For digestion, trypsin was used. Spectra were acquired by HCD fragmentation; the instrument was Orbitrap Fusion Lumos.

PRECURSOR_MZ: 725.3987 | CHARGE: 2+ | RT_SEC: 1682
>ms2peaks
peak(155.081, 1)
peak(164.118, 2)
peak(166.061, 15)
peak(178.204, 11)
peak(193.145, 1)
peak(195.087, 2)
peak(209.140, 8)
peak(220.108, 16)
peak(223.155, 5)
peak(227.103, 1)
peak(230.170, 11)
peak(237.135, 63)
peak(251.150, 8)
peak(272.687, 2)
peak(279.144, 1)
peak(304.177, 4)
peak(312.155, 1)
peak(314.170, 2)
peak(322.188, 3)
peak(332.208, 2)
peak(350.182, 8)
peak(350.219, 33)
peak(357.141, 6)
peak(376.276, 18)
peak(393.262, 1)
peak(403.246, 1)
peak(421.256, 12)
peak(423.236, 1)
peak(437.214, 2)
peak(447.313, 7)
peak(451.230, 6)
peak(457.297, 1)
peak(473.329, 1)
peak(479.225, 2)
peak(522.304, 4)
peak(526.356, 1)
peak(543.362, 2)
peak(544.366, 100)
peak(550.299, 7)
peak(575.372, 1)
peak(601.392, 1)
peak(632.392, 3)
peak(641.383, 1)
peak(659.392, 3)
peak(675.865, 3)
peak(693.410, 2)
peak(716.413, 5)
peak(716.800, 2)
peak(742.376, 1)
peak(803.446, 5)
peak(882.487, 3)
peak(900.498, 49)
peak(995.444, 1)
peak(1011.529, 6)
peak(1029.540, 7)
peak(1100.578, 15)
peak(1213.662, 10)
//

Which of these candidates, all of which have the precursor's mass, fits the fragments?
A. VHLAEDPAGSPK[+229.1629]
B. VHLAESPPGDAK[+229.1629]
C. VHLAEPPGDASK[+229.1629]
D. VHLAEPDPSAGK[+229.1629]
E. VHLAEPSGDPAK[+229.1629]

VHLAEPSGDPAK[+229.1629], candidate E.

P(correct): 99%
Interpreted peaks:
209.14  a2
223.16  internal HL-28
227.10  internal EP
230.17  whole tag
237.14  b2
251.15  internal HL
314.17  internal LAE
322.19  internal HLA
332.21  b3-18
350.22  b3
357.14  internal PSGD
376.28  y1
393.26  a4
403.25  b4-18
421.26  b4
447.31  y2
451.23  internal HLAE
522.30  a5
526.36  y3-18
544.37  y3
550.30  b5
641.38  y4-18
659.39  y4
675.87  y11(2+)
716.41  y5
803.45  y6
882.49  y7-18
900.50  y7
1011.53  y8-18
1029.54  y8
1100.58  y9
1213.66  y10